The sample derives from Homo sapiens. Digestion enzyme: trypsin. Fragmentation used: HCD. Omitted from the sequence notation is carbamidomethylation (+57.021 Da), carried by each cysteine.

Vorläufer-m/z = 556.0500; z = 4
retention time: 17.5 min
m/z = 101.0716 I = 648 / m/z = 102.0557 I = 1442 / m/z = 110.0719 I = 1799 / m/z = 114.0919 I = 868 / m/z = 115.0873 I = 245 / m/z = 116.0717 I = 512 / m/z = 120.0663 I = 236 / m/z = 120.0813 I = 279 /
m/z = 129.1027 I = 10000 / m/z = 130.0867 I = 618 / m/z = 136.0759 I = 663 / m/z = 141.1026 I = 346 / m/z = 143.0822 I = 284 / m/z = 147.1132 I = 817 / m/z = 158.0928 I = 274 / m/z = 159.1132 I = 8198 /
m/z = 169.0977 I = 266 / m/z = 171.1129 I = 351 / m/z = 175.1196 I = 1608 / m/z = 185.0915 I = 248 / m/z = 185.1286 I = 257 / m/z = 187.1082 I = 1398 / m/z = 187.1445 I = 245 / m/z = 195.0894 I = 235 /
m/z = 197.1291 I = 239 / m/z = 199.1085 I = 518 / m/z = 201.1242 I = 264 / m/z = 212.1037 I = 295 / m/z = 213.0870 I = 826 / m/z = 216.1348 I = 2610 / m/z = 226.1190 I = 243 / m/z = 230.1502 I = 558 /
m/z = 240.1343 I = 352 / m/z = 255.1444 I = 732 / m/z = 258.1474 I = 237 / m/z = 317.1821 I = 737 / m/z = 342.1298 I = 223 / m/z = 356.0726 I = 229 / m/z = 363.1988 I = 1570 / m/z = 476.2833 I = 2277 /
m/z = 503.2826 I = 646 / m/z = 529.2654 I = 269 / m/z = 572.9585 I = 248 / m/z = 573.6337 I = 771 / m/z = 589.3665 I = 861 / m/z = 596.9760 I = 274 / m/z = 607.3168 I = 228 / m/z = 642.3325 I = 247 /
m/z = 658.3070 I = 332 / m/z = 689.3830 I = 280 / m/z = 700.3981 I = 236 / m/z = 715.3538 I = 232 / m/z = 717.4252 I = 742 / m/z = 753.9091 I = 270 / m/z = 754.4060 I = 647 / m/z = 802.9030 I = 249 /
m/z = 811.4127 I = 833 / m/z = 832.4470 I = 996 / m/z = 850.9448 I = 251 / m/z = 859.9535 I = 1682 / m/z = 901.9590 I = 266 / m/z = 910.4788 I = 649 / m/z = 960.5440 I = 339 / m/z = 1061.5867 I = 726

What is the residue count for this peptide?
It has 20 residues.

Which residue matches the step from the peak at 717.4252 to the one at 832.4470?
Between the peaks lies a gap of 115.0218, matching aspartate (D), for which the residue mass is 115.0269.

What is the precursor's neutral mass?
A neutral mass of 2220.171 Da follows from (m/z − 1.00728) × 4.

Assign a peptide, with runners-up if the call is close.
{"SVSKTPDESTKTKDQILTSR": "99%"}

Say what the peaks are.
175.1196 = y1+; 363.1988 = y3+; 476.2833 = y4+; 589.3665 = y5+; 717.4252 = y6+; 832.4470 = y7+; 960.5440 = y8+; 1061.5867 = y9+; 689.3830 = y12++; 753.9091 = y13++; 811.4127 = y14++; 859.9535 = y15++; 573.6337 = y15+++; 910.4788 = y16++; 607.3168 = y16+++; 187.1082 = b2+; 503.2826 = b5+; 715.3538 = b7+; 158.0928 = y1-NH3+; 700.3981 = y6-NH3+; 802.9030 = y14-NH3++; 850.9448 = y15-H2O++; 901.9590 = y16-NH3++; 169.0977 = b2-H2O+; 159.1132 = a2+; 171.1129 = TP-CO internal; 185.0915 = PD-CO internal; 199.1085 = TP internal; 213.0870 = PD internal; 216.1348 = SK internal; 230.1502 = KT internal; 317.1821 = SKT internal; 342.1298 = PDE internal; 658.3070 = PDESTK internal; 101.0716 = Imm-Q; 102.0557 = Imm-E

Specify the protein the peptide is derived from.
Ankyrin repeat and LEM domain-containing protein 2 (ANKLE2, Q86XL3), residues 747 to 766.

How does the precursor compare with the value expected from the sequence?
The error is +5.0 ppm, given a calculated m/z of 556.0472.

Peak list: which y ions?
y1, y3, y4, y5, y6, y7, y8, y9, y12, y13, y14, y15 and y16.